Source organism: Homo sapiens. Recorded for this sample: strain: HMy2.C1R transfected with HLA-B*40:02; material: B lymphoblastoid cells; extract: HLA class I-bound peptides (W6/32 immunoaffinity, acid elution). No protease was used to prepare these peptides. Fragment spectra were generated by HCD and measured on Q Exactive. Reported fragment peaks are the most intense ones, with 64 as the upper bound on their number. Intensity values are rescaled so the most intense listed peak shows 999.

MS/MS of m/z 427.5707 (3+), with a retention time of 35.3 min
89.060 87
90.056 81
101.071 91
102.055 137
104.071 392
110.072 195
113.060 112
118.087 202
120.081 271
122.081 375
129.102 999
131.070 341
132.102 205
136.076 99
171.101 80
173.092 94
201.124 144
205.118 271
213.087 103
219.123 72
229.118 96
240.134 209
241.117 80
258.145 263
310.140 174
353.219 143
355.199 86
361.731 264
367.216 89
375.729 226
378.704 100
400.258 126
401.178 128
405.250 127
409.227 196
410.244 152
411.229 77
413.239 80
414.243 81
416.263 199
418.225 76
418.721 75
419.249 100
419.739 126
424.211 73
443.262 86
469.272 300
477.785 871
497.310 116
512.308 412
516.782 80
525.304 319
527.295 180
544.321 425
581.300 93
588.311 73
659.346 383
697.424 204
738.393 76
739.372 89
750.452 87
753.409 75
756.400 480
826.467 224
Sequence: KEGIPPDQQRL
Certainty: firm, 99%
Precursor mass error: +1.4 ppm
Matched intensity: 31%
Bonds covered: 6 of 10
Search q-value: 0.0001
Order not shown by the fragments: K1-E2, G3-P5, Q9-R10
Ion assignments: 101.07: imm. Q | 102.06: imm. E | 132.10: y(1) | 240.13: b(2)-H2O | 241.12: b(2)-NH3 | 258.15: b(2) | 310.14: int(PPD) | 378.70: y(6) 2+ | 410.24: b(4)-H2O | 416.26: y(3) | 418.23: y(7)-H2O 2+ | 418.72: y(7)-NH3 2+ | 497.31: a(5) | 525.30: b(5) | 527.30: y(4)-NH3 | 544.32: y(4) | 659.35: y(5) | 738.39: y(6)-H2O | 739.37: y(6)-NH3 | 756.40: y(6)